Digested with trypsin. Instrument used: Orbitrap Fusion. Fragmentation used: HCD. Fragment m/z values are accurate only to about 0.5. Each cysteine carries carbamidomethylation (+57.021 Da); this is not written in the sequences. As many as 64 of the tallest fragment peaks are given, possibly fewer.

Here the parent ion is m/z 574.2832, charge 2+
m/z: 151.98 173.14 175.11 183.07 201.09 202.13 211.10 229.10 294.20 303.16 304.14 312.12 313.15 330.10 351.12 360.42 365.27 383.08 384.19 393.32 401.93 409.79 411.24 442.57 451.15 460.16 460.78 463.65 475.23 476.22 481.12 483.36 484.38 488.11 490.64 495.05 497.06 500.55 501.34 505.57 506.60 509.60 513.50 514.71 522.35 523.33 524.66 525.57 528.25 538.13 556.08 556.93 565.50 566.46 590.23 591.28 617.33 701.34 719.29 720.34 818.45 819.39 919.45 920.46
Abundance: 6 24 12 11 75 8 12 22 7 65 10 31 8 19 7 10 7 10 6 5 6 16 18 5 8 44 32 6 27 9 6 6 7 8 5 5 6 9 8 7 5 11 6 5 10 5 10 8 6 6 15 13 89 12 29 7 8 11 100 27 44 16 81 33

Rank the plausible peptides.
EVTVEDGDKR
Confidence in the match: 99%

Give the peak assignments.
719.29 (y6), 565.50 (precursor-H2O(2+)), 919.45 (y8), 201.09 (a2), 303.16 (y2), 460.16 (y8(2+)), 818.45 (y7), 920.46 (y8 iso1), 312.12 (b3-H2O), 590.23 (y5), 475.23 (y4), 720.34 (y6 iso1), 229.10 (b2), 330.10 (b3), 411.24 (b4-H2O), 409.79 (y7(2+)), 819.39 (y7 iso1), 211.10 (b2-H2O), 175.11 (y1), 701.34 (y6-H2O), 360.42 (y6(2+)), 476.22 (y4 iso1), 591.28 (y5 iso1)

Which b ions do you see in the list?
b2 and b3.

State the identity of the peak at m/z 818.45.
Ion y7 is the peak at m/z 818.45: the last 7 residues (VEDGDKR), charge 1+.

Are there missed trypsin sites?
1; cleavage was missed after K9.